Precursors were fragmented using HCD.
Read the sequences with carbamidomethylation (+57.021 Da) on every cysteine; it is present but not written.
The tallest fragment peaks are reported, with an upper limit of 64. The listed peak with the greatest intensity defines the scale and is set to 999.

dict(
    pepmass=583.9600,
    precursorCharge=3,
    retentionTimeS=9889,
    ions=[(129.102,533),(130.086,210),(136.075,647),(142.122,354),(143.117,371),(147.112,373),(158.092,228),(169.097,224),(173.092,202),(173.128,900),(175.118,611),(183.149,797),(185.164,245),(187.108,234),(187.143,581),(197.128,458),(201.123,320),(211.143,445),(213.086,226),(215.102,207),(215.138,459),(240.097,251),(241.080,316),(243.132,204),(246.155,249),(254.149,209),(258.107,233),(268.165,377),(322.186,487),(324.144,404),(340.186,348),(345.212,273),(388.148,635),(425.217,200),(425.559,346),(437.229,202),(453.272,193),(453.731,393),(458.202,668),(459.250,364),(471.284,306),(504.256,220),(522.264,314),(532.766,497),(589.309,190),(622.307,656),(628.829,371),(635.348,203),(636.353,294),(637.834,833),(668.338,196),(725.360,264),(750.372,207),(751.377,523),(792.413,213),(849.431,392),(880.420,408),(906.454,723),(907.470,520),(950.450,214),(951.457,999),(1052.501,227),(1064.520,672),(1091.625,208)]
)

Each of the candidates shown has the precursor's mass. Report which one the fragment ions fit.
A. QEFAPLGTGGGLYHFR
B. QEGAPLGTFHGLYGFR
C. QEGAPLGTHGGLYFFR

A, that is, QEFAPLGTGGGLYHFR.

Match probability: 0.99
Fragment matches: 175.118 (y1), 322.186 (y2), 459.250 (y3), 622.307 (y4), 792.413 (y6), 849.431 (y7), 425.217 (y7 2+), 906.454 (y8), 453.731 (y8 2+), 504.256 (y9 2+), 1064.520 (y10), 532.766 (y10 2+), 589.309 (y11 2+), 637.834 (y12 2+), 258.107 (b2), 158.092 (y1-NH3), 628.829 (y12-H2O 2+), 240.097 (b2-H2O), 241.080 (b2-NH3), 388.148 (b3-NH3), 458.202 (b4-H2O), 668.338 (b6-H2O), 725.360 (b7-H2O), 169.097 (int AP), 183.149 (int PL-CO), 211.143 (int PL), 268.165 (int PLG), 136.075 (immonium Y)